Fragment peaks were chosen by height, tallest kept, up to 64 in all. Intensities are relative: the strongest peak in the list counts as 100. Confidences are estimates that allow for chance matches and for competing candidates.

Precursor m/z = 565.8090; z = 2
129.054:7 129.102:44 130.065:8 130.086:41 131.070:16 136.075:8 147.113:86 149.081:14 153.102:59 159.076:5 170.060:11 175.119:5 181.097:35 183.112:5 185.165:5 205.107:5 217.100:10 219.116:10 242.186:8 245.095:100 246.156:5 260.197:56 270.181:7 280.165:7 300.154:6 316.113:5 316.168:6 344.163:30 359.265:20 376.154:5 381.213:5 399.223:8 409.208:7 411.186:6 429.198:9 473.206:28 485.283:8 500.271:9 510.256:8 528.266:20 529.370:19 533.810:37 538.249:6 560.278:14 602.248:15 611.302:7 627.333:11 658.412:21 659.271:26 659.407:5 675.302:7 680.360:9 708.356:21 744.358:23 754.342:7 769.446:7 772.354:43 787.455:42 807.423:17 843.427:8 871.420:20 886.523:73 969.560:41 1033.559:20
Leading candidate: PM[+15.9949]VEEGLVIK, probability 99%
Mods: oxidation on M2
Chemical formula: C50H87N11O16S
Calculated monoisotopic mass: 1129.6053 Da
Mass error: -1.6 ppm
Matched intensity: 78%
Cleavages seen: 9 of 9
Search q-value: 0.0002
Protein's organism: Marchantia polymorpha
Measured neutral mass: 1129.603 Da
Residues the ladder does not order: none
Labelled peaks: y1-H2O at 129.102, y1-NH3 at 130.086, y1 at 147.113, b2-CH4SO at 181.097, a2 at 217.100, y2-H2O at 242.186, b2 at 245.095, y2 at 260.197, internal-GLV at 270.181, b3-CH4SO at 280.165, internal-EGL at 300.154, internal-EEG at 316.113, a3 at 316.168, b3 at 344.163, y3 at 359.265, internal-M[+15.9949]VE at 376.154, internal-EGLV at 399.223, b4-CH4SO at 409.208, internal-EEGL at 429.198, b4 at 473.206, y5 at 529.370, prec-CH4SO^2 at 533.810, b5-CH4SO at 538.249, b5 at 602.248, y6 at 658.412, b6 at 659.271, b7-CH4SO at 708.356, a7 at 744.358, b7-H2O at 754.342, y7-H2O at 769.446, b7 at 772.354, y7 at 787.455, b8-CH4SO at 807.423, a8 at 843.427, b8 at 871.420, y8 at 886.523, y9-CH4SO at 969.560, y9 at 1033.559

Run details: The sample derives from Marchantia polymorpha. Enzymatic digestion was performed using trypsin. Instrument used: Orbitrap Exploris 480. Fragmentation used: HCD.